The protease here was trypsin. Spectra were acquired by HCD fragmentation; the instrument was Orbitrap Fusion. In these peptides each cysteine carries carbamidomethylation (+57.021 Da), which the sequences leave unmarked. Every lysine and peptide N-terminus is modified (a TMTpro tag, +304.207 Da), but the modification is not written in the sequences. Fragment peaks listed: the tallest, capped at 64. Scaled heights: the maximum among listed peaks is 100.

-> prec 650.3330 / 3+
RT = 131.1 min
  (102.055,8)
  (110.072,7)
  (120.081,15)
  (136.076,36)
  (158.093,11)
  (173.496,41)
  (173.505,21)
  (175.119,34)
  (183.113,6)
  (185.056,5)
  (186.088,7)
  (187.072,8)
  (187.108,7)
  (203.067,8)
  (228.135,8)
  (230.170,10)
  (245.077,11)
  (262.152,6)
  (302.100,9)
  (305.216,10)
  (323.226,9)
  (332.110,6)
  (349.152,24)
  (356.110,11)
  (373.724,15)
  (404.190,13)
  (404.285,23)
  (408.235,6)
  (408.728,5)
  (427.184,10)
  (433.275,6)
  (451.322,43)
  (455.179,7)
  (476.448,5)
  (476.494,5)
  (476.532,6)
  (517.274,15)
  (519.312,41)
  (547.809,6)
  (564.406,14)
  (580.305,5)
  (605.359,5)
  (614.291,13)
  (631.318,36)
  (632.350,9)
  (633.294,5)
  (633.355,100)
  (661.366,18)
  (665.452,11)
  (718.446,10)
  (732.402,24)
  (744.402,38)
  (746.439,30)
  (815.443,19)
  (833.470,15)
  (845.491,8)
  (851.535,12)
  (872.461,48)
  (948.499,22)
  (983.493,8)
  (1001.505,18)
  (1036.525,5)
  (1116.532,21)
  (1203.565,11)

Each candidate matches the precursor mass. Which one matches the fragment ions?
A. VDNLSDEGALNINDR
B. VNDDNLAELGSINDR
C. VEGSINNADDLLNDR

A, peptide VDNLSDEGALNINDR.

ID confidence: firm
Fragment ions: [(102.06, "immonium E"), (158.09, "y(1)-NH3+"), (175.12, "y(1)+"), (185.06, "internal SD-H2O"), (187.07, "internal EG"), (203.07, "internal SD"), (228.14, "internal NL"), (245.08, "internal DE"), (302.10, "internal DEG"), (305.22, "cleaved tag"), (332.11, "internal SDE"), (404.19, "y(3)+"), (404.29, "b(1)+"), (517.27, "y(4)+"), (519.31, "b(2)+"), (605.36, "a(3)+"), (614.29, "y(5)-NH3+"), (631.32, "y(5)+"), (633.36, "b(3)+"), (718.45, "a(4)+"), (744.40, "y(6)+"), (746.44, "b(4)+"), (815.44, "y(7)+"), (833.47, "b(5)+"), (872.46, "y(8)+"), (948.50, "b(6)+"), (983.49, "y(9)-H2O+"), (1001.51, "y(9)+"), (1116.53, "y(10)+"), (1203.57, "y(11)+")]